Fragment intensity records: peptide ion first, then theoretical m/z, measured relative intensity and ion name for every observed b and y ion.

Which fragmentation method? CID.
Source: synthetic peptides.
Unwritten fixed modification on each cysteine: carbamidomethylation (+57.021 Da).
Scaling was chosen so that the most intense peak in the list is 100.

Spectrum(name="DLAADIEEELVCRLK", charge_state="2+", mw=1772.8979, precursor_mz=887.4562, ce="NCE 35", mz=[260.1969,300.1554,371.1925,416.2980,459.2655,486.2195,523.7868,576.3286,588.3081,599.3035,644.8501,675.3970,702.3636,728.3461,737.8821,757.8614,773.4007,788.4811,814.4034,829.9427,857.3887,917.5237,986.4313,1046.5663,1099.5154,1175.6089,1198.5837,1288.6930,1358.6144,1403.7198,1474.7570,1514.7156,1545.7941,1627.7996], height=[1.1,12.2,11.3,12.8,2.0,14.8,1.8,46.0,4.3,11.8,57.9,38.6,21.7,11.4,37.9,4.3,54.6,38.2,2.0,100.0,13.1,36.5,17.8,42.7,15.7,60.8,9.0,26.1,1.6,23.3,10.3,9.9,3.9,10.7], label=["y2","b3","b4","y3","y7^2","b5","y8^2","y4","y9^2","b6","y10^2","y5","y11^2","b7","y12^2","b13^2","y13^2","y6","b14^2","y14^2","b8","y7","b9","y8","b10","y9","b11","y10","b12","y11","y12","b13","y13","b14"])

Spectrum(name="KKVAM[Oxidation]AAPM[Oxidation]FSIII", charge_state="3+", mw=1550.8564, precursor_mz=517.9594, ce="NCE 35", mz=[178.6364,214.1550,245.1860,257.1972,287.6727,323.1913,356.2656,358.7098,407.2362,427.3027,445.3021,480.7539,554.2881,574.3381,592.3705,597.8041,645.3752,654.3461,716.4124,739.4059,813.4651,836.4586,978.5328,1125.5682,1194.6010], height=[0.1,0.1,15.0,0.1,0.3,0.2,0.2,2.6,0.1,1.8,0.6,1.9,1.8,0.3,0.5,7.9,5.8,100.0,0.5,0.1,0.1,0.8,0.1,0.1,0.1], label=["b3^2","b4^2","y2","b2","b5^2","b6^2","b3","b7^2","b8^2","b4","y4","b9^2","b10^2","b5","y5","b11^2","b6","b12^2","b7","y6","b8","y7","y9","y10","b11"])

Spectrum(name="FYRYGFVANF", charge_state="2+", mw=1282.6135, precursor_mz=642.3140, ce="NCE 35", mz=[280.1292,311.1390,344.1661,351.1663,417.7003,450.2347,467.2345,467.2401,502.7531,559.7745,568.7798,597.3031,630.3035,654.3246,687.3250,817.3879,834.3933,933.4617,973.4890,1004.4988,1118.5417,1136.5524], height=[19.4,3.6,0.5,15.8,0.9,9.3,22.2,22.2,9.5,100.0,9.3,7.2,11.0,1.5,4.3,13.7,21.8,46.7,9.4,49.6,11.0,1.8], label=["y2","b2","b5^2","y3","b6^2","y4","b7^2","b3","b8^2","b9^2","y9^2","y5","b4","y6","b5","y7","b6","b7","y8","b8","b9","y9"])